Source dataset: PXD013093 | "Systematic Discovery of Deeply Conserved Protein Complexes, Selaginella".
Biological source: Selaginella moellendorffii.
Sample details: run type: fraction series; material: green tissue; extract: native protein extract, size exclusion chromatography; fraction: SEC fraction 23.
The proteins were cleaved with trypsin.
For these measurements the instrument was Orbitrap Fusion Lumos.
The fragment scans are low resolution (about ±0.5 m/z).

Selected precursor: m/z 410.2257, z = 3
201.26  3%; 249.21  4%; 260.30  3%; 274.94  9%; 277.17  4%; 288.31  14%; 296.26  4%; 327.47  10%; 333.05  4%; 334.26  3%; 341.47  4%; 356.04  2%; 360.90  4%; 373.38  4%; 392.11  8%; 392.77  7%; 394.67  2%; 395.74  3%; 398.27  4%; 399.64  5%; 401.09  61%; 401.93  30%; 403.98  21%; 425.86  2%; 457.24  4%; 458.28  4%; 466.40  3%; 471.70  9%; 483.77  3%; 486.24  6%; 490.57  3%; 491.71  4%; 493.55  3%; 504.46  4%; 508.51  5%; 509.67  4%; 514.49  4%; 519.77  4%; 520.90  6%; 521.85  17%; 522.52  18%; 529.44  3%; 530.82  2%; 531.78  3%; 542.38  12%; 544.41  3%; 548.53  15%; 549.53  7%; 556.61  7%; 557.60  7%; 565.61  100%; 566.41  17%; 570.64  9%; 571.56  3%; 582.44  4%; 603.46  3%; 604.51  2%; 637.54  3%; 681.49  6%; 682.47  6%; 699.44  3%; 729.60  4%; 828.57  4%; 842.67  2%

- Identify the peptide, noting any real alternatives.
  VSGHGGWFLLR
Conf.: near certain, 98%

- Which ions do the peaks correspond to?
  274.94 y4^2; 288.31 y2; 401.09 y3; 471.70 b9^2; 521.85 y9^2; 548.53 y4; 549.53 y4 isotope; 565.61 y10^2; 681.49 b7; 828.57 b8

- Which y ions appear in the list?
  y2, y3, y4, y9 and y10.

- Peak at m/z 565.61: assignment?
  The peak at m/z 565.61 belongs to y10^2, i.e. the last 10 residues (SGHGGWFLLR), charge 2+.

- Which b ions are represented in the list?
  b7, b8 and b9.

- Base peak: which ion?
  m/z 565.61 is identified as y10^2, representing the last 10 residues (SGHGGWFLLR), charge 2+.